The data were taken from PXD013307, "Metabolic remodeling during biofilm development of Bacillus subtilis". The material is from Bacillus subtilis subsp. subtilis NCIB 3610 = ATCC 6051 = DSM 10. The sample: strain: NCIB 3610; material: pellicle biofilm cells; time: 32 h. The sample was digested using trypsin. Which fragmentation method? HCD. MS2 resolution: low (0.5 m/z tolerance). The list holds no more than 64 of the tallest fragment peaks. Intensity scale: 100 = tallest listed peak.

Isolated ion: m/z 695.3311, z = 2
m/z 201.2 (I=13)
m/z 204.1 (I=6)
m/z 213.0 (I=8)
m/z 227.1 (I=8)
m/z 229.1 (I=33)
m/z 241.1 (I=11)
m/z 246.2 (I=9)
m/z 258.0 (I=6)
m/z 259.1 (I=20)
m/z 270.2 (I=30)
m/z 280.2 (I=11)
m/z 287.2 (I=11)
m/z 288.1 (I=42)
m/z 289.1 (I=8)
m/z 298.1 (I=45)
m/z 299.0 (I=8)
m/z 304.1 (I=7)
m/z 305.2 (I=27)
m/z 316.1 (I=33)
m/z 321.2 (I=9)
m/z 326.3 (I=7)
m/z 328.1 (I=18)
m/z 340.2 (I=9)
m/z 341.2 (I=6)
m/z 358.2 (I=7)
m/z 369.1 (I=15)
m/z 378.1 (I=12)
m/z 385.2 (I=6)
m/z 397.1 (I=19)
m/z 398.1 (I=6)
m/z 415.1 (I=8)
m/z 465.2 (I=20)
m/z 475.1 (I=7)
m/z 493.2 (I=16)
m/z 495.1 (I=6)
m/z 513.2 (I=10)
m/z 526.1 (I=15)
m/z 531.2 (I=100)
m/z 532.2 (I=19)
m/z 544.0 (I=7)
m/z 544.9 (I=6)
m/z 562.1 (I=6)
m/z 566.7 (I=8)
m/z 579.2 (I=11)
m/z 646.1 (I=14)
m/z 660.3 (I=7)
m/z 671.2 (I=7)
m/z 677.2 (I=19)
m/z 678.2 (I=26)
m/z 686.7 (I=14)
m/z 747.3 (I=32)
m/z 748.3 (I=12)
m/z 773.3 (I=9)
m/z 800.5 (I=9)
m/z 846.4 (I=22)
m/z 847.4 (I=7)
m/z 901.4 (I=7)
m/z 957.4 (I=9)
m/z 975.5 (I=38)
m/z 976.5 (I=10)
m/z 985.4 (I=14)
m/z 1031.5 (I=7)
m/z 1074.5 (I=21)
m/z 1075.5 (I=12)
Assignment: EWVEVTDPETGK (confidence 99%)
Formula: C61H92N14O23
Calculated monoisotopic mass: 1388.6460 Da
Precursor error: +1.2 ppm
Explained intensity: 50%
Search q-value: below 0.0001
Observed mass: 1388.648 Da
Order not fixed by the main ion series: E1-W2, T6-D7, P8-E9, G11-K12
Annotation: 204.1 = y2; 305.2 = y3; 531.2 = y5; 747.3 = y7; 846.4 = y8; 975.5 = y9; 1074.5 = y10; 316.1 = b2; 415.1 = b3; 287.2 = y3-H2O; 513.2 = y5-H2O; 957.4 = y9-H2O; 298.1 = b2-H2O; 397.1 = b3-H2O; 526.1 = b4-H2O; 288.1 = a2; 532.2 = y5 M+1; 748.3 = y7 M+1; 847.4 = y8 M+1; 976.5 = y9 M+1; 1075.5 = y10 M+1